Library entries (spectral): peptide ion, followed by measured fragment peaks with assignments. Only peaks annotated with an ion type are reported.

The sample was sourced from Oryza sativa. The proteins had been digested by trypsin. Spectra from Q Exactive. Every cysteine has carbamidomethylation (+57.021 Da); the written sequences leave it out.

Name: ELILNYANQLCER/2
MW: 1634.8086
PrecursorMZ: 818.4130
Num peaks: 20
101.071 7 immonium Q
136.076 21 immonium Y
175.119 25 y_1
199.181 21 internal LI-28
215.139 57 a_2
225.123 8 b_2-18
227.175 7 internal LI
228.133 7 internal LN
243.111 7 internal NQ
243.134 100 b_2
278.111 10 internal NY
349.149 6 internal NYA
356.218 31 b_3
464.193 10 y_3
705.333 8 y_5
728.405 7 b_6-18
890.419 49 y_7
1053.486 46 y_8
1167.521 83 y_9
1280.612 49 y_10
Chance of being right: 99%

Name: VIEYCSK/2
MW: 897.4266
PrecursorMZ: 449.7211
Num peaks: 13
129.103 24 y_1-18
130.087 10 y_1-17
133.043 15 immonium C(cam)
136.076 36 immonium Y
147.113 26 y_1
185.165 100 a_2
213.160 6 b_2
234.143 9 y_2
394.175 23 y_3
557.237 10 y_4
668.269 17 y_5-18
686.279 49 y_5
799.352 9 y_6
Chance of being right: 99%